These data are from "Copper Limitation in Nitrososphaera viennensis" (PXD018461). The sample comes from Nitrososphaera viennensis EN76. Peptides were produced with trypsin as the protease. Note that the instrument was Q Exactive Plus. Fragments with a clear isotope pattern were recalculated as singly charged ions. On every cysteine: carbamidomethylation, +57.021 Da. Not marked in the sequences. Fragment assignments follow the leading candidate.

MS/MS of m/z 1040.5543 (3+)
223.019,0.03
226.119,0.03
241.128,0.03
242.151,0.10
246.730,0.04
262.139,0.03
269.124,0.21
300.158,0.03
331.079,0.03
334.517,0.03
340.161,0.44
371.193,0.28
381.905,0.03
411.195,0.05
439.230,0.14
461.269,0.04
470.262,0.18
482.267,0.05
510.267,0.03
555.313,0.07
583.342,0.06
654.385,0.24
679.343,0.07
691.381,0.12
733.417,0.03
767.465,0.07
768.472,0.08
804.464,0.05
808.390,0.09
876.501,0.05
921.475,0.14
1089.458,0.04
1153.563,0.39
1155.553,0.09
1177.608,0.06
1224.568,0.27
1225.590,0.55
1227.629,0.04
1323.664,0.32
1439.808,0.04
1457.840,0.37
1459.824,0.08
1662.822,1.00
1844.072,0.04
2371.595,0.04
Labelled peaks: {"262.139": "y2", "461.269": "y4", "679.343": "y6", "808.390": "y7", "921.475": "y8", "1153.563": "y10", "1323.664": "y12", "1662.822": "y16", "242.151": "b3", "371.193": "b4", "470.262": "b5", "583.342": "b6", "654.385": "b7", "767.465": "b8", "1457.840": "b15", "1439.808": "b15-H2O", "226.119": "int. APG", "269.124": "int. PGN", "300.158": "int. AEV", "340.161": "int. APGN", "439.230": "int. PGNAV", "510.267": "int. PGNAVA"}
Possible identities:
  VAAEVIALKGATVYAPGNAVATMIESMAKDK (very likely, 90%)
PTMs: none
Calculated mass: 3118.6406 Da
Error: +0.1 ppm
Share of listed intensity explained: 69%
Bond coverage: 14 of 30
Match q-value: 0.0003
Protein: Malate dehydrogenase (mdh, A0A060HG74)
Position in protein: 210-240
Measured neutral mass: 3118.641 Da
Residues whose order the peaks leave open: V1-A3, K9-A15, P16-A19, V20-A21, T22-M23, S26-M27, A28-K29, D30-K31